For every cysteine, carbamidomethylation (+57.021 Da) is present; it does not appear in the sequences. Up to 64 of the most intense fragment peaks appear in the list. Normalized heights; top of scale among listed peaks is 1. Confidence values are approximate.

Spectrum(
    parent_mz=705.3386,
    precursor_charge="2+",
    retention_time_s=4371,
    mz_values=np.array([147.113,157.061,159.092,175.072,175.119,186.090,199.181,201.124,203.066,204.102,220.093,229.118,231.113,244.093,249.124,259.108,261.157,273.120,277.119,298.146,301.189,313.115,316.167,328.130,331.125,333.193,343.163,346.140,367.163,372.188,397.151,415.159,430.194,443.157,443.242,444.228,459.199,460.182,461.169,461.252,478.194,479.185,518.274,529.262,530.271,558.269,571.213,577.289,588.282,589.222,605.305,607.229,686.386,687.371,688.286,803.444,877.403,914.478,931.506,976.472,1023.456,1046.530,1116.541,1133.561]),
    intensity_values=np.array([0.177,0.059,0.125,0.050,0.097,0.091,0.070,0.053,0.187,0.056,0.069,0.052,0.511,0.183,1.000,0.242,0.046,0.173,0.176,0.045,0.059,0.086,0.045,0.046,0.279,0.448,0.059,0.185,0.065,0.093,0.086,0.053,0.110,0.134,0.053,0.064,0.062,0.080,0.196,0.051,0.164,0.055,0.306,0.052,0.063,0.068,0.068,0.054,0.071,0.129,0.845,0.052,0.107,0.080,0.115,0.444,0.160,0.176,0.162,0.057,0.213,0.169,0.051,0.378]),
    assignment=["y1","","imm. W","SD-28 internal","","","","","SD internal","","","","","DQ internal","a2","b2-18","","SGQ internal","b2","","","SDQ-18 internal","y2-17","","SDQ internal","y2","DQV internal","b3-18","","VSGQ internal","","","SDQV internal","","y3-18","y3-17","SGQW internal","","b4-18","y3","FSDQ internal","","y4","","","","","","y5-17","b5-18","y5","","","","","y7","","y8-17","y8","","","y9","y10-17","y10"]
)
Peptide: EFSDQVVSGQWK (confidence 99%)
PTMs: none; Elemental formula: C63H92N16O21; Calculated monoisotopic mass: 1408.6623 Da; Explained intensity: 71%; Bond coverage: 9 of 11; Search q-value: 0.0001; Stretches of unproven order: E1-F2

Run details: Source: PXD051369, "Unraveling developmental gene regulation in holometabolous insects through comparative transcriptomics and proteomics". Derived from Bombyx mori. Sample conditions: material: whole animal; time: egg, freshly laid (white); stage: egg. Protease used: trypsin. Fragment spectra were generated by HCD and measured on Orbitrap Exploris 480.